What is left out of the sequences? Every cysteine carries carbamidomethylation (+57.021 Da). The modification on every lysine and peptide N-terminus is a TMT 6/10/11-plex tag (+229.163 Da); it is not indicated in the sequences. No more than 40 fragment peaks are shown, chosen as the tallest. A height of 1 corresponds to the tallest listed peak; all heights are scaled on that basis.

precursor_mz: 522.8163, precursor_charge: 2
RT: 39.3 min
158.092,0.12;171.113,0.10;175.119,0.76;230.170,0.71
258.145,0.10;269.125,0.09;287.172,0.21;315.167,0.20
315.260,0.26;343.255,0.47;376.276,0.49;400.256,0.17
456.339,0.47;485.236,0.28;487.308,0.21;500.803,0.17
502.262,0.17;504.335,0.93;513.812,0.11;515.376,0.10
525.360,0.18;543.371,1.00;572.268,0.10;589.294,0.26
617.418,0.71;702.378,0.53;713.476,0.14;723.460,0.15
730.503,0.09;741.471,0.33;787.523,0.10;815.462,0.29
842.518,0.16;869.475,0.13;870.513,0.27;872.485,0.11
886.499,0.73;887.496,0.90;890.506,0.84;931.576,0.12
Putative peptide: LLSPTER - very high
Explained intensity: 50%
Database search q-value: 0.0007
Measured neutral mass: 1043.618 Da
Peaks accounted for:
y1-17 158.092
y1 175.119
cleaved tag 230.170
a1 315.260
b1 343.255
b2 456.339
y4-17 485.236
y4 502.262
prec-18^2+ 513.812
a3 515.376
b3-18 525.360
b3 543.371
y5-17 572.268
y5 589.294
y6 702.378
a5 713.476
b5-18 723.460
b5 741.471
a6 842.518
b6 870.513

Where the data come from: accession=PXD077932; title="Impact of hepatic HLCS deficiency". The sample originates from Mus musculus. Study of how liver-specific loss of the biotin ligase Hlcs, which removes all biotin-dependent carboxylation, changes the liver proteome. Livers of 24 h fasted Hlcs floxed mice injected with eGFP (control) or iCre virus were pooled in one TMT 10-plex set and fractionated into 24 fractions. Sample details: run type: fraction series; material: liver; genotype: Hlcs floxed; time: 24 h fasted; tmt mix: eGFP-injected control and iCre-injected Hlcs liver knockout; fraction: 3. Protease: trypsin. Instrument: Orbitrap Fusion Lumos (fragmentation by HCD).